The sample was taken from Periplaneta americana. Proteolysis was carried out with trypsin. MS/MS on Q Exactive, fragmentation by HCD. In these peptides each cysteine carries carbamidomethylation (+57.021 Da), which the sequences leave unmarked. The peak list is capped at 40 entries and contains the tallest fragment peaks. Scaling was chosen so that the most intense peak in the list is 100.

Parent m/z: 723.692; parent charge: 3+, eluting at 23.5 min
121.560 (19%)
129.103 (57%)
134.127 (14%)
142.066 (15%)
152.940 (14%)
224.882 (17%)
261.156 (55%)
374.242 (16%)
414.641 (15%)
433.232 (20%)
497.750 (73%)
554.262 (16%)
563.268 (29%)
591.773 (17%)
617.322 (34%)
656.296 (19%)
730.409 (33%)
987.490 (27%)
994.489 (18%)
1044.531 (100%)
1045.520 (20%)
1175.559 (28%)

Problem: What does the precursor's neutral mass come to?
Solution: Multiplying (m/z − 1.00728) by 3 gives a neutral mass of 2168.054 Da.

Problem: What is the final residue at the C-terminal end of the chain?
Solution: K (lysine).

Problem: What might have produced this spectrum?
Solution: KKHN[Deamidated]DAVAEMGEQIDQLNK
P(correct): 0.90

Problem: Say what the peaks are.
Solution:
- b2++, 129.10
- y2, 261.16
- y3, 374.24
- b8++, 433.23
- b9++, 497.75
- b10-H2O++, 554.26
- b10++, 563.27
- b11++, 591.77
- y5, 617.32
- b12++, 656.30
- y6, 730.41
- b9, 994.49
- y9, 1044.53
- y10, 1175.56

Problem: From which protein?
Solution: Myosin heavy chain, muscle (ANN_16030, A0ABQ8SHU0), residues 1767 to 1785.

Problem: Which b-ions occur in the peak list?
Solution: b2, b8, b9, b10, b11 and b12.

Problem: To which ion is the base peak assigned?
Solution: m/z 1044.531 is labelled y9, which refers to the last 9 residues (GEQIDQLNK), charge 1+.

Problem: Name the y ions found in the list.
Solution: y2, y3, y5, y6, y9 and y10.